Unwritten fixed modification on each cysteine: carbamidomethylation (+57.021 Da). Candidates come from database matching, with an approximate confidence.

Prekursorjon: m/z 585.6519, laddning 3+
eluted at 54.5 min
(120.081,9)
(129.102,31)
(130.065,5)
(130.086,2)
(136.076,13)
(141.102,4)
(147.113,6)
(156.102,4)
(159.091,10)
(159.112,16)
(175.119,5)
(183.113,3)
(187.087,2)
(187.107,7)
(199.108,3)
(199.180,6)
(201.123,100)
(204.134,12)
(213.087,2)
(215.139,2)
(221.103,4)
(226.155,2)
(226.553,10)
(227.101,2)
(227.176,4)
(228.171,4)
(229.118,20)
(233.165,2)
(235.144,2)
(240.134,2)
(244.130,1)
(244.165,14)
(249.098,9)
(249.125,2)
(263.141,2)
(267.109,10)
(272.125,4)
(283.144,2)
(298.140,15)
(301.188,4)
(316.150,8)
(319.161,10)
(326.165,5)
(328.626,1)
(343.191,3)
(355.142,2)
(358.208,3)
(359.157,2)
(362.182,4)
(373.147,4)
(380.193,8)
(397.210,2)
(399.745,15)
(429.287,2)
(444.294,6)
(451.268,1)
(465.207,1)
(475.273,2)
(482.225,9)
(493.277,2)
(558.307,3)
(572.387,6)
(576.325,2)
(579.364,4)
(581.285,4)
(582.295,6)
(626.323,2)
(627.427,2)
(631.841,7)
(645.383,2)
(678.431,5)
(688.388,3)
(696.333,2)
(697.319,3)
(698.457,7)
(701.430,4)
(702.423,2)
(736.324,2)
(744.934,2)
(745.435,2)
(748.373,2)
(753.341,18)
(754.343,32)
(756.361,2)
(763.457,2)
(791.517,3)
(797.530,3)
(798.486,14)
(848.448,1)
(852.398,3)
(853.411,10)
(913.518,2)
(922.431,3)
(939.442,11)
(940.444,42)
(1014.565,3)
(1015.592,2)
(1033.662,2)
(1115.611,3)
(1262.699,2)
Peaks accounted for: y1 +R 175.119 | y4 +GVL 444.294 | y5 +K 572.387 | y6 +E 701.430 | y7 +P 798.486 | y7^2 399.745 | y8 +D 913.518 | y9 +T 1014.565 | y10 +T 1115.611 | y10^2 558.307 | y11^2 +F 631.841 | y12^2 +I 688.388 | y13^2 +L 744.934 | b2 +EH 267.109 | b3 +L 380.193 | b4 +I 493.277 | b2-H2O 249.098 | b3-H2O 362.182 | b4-H2O 475.273 | F immonium 120.081 | y13^2 isotope 745.435
Possible sequences:
1. EHLIFTTDPEKGVLR (firm)
Modifications: none
Formula: C79H127N21O24
Calculated monoisotopic mass: 1753.9363 Da
Precursor mass error: -1.4 ppm
Share of listed intensity explained: 18%
Bond coverage: 11 of 14
Organism: Fervidobacterium pennivorans
Observed mass: 1753.934 Da
Stretches of unproven order: E1-H2, G12-L14
Likely interfering peptide: DISVGDVYDGK/2 at m/z 584.28, with y1 147.113 | y2 204.134 | b2 229.118 | b3 316.150 | y3 319.161 | y4 482.225 | y7 753.341 | y9 939.442

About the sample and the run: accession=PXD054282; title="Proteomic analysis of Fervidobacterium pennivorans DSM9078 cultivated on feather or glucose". Sample source (organism): Fervidobacterium pennivorans DSM 9078. Proteins were subjected to digestion with trypsin. The mass spectrometer was Orbitrap Exploris 480.